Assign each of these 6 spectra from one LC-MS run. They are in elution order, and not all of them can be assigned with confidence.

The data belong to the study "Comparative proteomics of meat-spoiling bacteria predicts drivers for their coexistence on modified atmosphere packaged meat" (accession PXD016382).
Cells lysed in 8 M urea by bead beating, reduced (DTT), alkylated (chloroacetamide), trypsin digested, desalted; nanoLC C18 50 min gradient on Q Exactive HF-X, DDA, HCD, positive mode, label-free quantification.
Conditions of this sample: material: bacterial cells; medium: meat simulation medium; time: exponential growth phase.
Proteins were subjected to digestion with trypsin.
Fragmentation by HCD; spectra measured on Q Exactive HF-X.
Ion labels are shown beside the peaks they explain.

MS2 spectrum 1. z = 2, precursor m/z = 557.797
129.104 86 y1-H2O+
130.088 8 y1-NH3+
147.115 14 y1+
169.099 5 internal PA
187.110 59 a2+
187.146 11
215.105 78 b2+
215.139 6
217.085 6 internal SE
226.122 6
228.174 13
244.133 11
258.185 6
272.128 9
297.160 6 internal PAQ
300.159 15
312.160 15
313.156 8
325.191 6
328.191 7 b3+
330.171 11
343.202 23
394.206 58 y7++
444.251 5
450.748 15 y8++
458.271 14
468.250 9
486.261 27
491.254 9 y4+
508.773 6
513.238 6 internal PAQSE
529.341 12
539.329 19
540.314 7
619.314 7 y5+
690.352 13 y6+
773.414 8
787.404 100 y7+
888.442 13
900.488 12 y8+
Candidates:
1. DVLPAQSEQK 99%
PTMs: none; Matched intensity: 65%

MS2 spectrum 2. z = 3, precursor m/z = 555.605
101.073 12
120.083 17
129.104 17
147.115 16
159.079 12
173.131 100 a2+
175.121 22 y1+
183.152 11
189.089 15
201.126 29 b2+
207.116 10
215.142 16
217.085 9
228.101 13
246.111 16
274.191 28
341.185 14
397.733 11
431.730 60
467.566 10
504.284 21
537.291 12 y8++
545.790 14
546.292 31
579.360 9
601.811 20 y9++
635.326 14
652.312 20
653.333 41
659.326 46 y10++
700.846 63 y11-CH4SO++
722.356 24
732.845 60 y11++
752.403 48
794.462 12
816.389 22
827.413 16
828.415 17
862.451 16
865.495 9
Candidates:
1. SLM[Oxidation]DEELLEEERR 90%
PTMs: oxidation on M3; Matched intensity: 37%
Probable second peptide in the scan: TGSIVTYDVR/2 at m/z 555.80, with b2+ 159.079, b3+ 246.111, y2+ 274.191, y5+ 653.333, y6+ 752.403, y7+ 865.495

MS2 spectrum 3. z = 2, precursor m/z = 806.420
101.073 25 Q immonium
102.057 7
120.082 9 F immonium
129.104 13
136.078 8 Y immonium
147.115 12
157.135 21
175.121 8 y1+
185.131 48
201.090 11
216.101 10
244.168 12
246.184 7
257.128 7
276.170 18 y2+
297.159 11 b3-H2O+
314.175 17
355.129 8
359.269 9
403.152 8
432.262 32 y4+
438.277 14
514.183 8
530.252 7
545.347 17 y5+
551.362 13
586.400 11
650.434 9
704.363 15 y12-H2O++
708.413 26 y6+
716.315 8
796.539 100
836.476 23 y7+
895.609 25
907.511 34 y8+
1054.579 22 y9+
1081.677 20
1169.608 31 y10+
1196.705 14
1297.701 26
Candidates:
1. VSQQDFAQYLGVTR 99%
PTMs: none; Matched intensity: 38%
Probable second peptide in the scan: LAETDGEVPIGAVIVK/2 at m/z 805.96, with y1+ 147.115, b2+ 185.131, y2+ 246.184, b3+ 314.175, y3+ 359.269, b5+ 530.252, y6+ 586.400, b7+ 716.315, y8+ 796.539, y9+ 895.609, y11+ 1081.677, y12+ 1196.705

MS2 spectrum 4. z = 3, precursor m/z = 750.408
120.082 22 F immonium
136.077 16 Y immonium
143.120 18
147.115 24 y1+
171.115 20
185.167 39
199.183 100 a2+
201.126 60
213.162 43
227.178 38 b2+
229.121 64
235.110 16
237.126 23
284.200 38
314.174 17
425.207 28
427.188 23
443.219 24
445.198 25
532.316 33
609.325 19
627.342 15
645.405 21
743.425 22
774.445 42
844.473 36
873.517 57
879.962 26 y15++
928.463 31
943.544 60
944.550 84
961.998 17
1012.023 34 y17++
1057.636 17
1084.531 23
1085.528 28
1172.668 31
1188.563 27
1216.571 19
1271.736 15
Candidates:
1. IITYGTFDMLHYGHINLLK 60%

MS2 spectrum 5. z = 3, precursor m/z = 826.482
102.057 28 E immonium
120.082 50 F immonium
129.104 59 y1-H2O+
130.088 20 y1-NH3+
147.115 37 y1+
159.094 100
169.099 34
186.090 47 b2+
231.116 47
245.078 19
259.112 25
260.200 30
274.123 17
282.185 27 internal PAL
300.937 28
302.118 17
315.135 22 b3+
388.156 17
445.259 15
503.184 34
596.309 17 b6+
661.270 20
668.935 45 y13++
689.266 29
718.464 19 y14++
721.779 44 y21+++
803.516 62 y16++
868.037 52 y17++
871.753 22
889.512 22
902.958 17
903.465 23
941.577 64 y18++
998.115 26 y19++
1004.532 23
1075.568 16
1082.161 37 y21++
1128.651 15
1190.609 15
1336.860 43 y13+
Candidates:
1. ANEPALFEGLVPATARPVLLGITK 90%
PTMs: none; Matched intensity: 54%

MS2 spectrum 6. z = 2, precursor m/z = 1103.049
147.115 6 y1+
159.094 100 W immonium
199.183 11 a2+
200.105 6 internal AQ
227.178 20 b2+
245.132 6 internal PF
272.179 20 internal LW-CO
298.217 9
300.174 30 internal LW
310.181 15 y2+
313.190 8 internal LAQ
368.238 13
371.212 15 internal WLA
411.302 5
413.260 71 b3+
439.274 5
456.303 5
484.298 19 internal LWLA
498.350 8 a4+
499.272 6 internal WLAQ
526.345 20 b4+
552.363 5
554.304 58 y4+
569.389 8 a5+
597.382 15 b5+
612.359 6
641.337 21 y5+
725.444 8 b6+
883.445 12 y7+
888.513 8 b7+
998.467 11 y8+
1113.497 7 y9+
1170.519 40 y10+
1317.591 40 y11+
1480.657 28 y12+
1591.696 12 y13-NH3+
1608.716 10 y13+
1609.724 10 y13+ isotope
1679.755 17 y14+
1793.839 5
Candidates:
1. LLWLAQYFGDDNQSPFYK 99%
PTMs: none; Matched intensity: 93%